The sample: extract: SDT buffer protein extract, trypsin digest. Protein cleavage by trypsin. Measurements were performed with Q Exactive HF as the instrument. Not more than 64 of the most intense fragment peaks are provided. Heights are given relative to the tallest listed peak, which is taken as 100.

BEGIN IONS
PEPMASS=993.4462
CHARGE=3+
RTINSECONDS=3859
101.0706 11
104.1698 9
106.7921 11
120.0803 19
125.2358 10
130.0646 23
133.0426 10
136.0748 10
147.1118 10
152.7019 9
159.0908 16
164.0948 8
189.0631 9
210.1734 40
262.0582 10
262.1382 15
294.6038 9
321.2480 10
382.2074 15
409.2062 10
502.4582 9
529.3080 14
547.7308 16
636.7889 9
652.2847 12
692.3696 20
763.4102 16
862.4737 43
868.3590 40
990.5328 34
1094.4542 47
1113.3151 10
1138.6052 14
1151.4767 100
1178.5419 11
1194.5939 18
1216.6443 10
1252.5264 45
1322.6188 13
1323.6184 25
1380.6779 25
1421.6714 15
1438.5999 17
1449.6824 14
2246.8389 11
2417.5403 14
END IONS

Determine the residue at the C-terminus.
Lysine, i.e. K.

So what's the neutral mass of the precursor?
Result 2977.317 Da; calc: (m/z − 1.00728) × 3.

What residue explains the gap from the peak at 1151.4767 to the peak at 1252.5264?
The spacing of 101.0497 matches threonine (T), whose residue mass is 101.0477.

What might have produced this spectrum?
KGFPVYAVQFGGEC[+57.0215]WTGPESEQDFDK
Assignment confidence: almost certain

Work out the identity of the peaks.
- immonium Q, 101.0706
- immonium F, 120.0803
- immonium C(cam), 133.0426
- immonium Y, 136.0748
- y1, 147.1118
- immonium W, 159.0908
- y2, 262.1382
- b7²⁺, 382.2074
- y3, 409.2062
- b5, 529.3080
- y9²⁺, 547.7308
- y5, 652.2847
- b6, 692.3696
- b7, 763.4102
- b8, 862.4737
- y7, 868.3590
- b9, 990.5328
- y9, 1094.4542
- y10, 1151.4767
- y11, 1252.5264
- b13, 1380.6779
- y12, 1438.5999